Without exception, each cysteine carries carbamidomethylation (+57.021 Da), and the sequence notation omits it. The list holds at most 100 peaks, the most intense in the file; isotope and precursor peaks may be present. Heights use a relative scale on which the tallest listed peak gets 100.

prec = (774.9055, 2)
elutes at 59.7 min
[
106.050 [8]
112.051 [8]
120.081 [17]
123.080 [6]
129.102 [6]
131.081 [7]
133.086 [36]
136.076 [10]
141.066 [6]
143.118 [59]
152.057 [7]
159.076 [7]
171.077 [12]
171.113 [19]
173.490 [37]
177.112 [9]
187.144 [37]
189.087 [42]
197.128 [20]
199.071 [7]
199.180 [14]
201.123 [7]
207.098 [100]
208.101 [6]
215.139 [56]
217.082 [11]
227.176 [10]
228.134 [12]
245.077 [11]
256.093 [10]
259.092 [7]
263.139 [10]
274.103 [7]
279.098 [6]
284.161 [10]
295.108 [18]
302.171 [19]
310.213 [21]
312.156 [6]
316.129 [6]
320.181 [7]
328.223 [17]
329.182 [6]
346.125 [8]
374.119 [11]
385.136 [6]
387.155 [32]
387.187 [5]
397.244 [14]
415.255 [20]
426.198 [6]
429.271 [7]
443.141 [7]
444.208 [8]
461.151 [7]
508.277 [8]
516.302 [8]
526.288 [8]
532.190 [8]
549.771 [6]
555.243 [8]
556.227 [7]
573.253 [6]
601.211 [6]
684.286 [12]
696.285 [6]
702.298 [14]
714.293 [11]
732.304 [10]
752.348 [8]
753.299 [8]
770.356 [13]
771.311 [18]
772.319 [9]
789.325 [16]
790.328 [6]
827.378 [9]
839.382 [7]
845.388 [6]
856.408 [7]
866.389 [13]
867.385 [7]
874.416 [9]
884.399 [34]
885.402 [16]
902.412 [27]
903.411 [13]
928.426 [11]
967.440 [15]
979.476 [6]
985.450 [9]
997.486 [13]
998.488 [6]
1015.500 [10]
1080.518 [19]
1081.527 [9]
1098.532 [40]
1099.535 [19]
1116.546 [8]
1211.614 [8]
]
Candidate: GLGTDEESILTLLTS
Probability correct: 99%
Modified residues: none
Monoisotopic mass: 1547.7930 Da
Mass error: +2.2 ppm
Intensity explained: 51%
Bond coverage: 13 of 14
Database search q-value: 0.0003
From protein: Annexin A5 (ANXA5, P08758)
Neutral mass: 1547.796 Da
Residues whose order the peaks leave open: G1-L2
What each peak is: 106.050 = y1, 143.118 = a2, 171.113 = b2, 189.087 = y2-H2O, 207.098 = y2, 208.101 = y2 13C, 228.134 = b3, 256.093 = int GTD-H2O, 274.103 = int GTD, 302.171 = y3-H2O, 310.213 = int ILT-H2O, 320.181 = y3, 328.223 = int ILT, 329.182 = b4, 346.125 = int TDE, 374.119 = int DEE, 387.187 = int LGTD, 415.255 = y4-H2O, 426.198 = b5-H2O, 429.271 = int TLLT, 444.208 = b5, 461.151 = int DEES, 516.302 = y5-H2O, 555.243 = b6-H2O, 573.253 = b6, 684.286 = b7-H2O, 702.298 = b7, 771.311 = b8-H2O, 772.319 = b8-H2O 13C, 789.325 = b8, 790.328 = b8 13C, 874.416 = a9, 884.399 = b9-H2O, 885.402 = b9-H2O 13C, 902.412 = b9, 903.411 = b9 13C, 997.486 = b10-H2O, 998.488 = b10-H2O 13C, 1015.500 = b10, 1098.532 = b11-H2O, 1099.535 = b11-H2O 13C, 1116.546 = b11, 1211.614 = b12-H2O

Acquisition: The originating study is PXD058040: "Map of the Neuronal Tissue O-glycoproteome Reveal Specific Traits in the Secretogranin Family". The sample was obtained from Homo sapiens. Experimental condition: strain: SH-SY5Y; material: conditioned culture medium (secretome); genotype: wild type; medium: serum-free RPMI. The digestion used trypsin. Fragmentation was carried out by HCD, with Orbitrap Fusion as the instrument.